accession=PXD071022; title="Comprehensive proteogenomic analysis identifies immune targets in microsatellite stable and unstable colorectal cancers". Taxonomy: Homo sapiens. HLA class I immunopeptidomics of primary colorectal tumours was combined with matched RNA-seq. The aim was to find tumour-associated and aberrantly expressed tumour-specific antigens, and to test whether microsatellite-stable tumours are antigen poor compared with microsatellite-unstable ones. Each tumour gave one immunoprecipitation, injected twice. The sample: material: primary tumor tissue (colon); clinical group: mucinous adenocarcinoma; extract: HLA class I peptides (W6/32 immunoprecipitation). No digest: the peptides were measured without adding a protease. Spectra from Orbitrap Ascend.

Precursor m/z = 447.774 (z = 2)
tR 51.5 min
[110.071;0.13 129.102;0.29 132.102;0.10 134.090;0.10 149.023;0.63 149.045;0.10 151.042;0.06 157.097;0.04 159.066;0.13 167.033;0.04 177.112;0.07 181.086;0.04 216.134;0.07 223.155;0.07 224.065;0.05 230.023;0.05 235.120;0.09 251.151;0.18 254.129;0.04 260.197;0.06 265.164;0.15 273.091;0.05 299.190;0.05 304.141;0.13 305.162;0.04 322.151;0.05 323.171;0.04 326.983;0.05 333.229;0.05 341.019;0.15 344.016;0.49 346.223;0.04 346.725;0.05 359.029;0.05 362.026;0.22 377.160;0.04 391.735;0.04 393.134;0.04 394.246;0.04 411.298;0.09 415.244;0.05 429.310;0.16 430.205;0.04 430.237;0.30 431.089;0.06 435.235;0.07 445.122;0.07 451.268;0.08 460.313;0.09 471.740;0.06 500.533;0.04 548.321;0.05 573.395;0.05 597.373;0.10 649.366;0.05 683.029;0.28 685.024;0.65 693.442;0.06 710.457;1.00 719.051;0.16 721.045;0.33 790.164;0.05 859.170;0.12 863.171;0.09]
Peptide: SPHLISKL
Conf.: secure, 99%
Modifications: none; Monoisotopic mass: 893.5335 Da; Matched intensity: 23%; Bond coverage: 6 of 7; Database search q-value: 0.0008; Organism: Homo sapiens; Measured neutral mass: 893.533 Da
Fragment ions:
[110.071;0.13[H immonium] 129.102;0.29[unknown] 132.102;0.10[y1] 134.090;0.10[unknown] 149.023;0.63[unknown] 149.045;0.10[unknown] 151.042;0.06[unknown] 157.097;0.04[a2] 159.066;0.13[unknown] 167.033;0.04[unknown] 177.112;0.07[unknown] 181.086;0.04[unknown] 216.134;0.07[unknown] 223.155;0.07[unknown] 224.065;0.05[unknown] 230.023;0.05[unknown] 235.120;0.09[unknown] 251.151;0.18[unknown] 254.129;0.04[unknown] 260.197;0.06[y2] 265.164;0.15[unknown] 273.091;0.05[unknown] 299.190;0.05[unknown] 304.141;0.13[b3-H2O] 305.162;0.04[unknown] 322.151;0.05[b3] 323.171;0.04[unknown] 326.983;0.05[unknown] 333.229;0.05[unknown] 341.019;0.15[unknown] 344.016;0.49[unknown] 346.223;0.04[unknown] 346.725;0.05[y6-H2O^2+] 359.029;0.05[unknown] 362.026;0.22[unknown] 377.160;0.04[unknown] 391.735;0.04[unknown] 393.134;0.04[unknown] 394.246;0.04[unknown] 411.298;0.09[unknown] 415.244;0.05[unknown] 429.310;0.16[unknown] 430.205;0.04[unknown] 430.237;0.30[unknown] 431.089;0.06[unknown] 435.235;0.07[b4] 445.122;0.07[unknown] 451.268;0.08[internal HLIS] 460.313;0.09[y4] 471.740;0.06[unknown] 500.533;0.04[unknown] 548.321;0.05[b5] 573.395;0.05[y5] 597.373;0.10[unknown] 649.366;0.05[unknown] 683.029;0.28[unknown] 685.024;0.65[unknown] 693.442;0.06[unknown] 710.457;1.00[y6] 719.051;0.16[unknown] 721.045;0.33[unknown] 790.164;0.05[unknown] 859.170;0.12[unknown] 863.171;0.09[unknown]]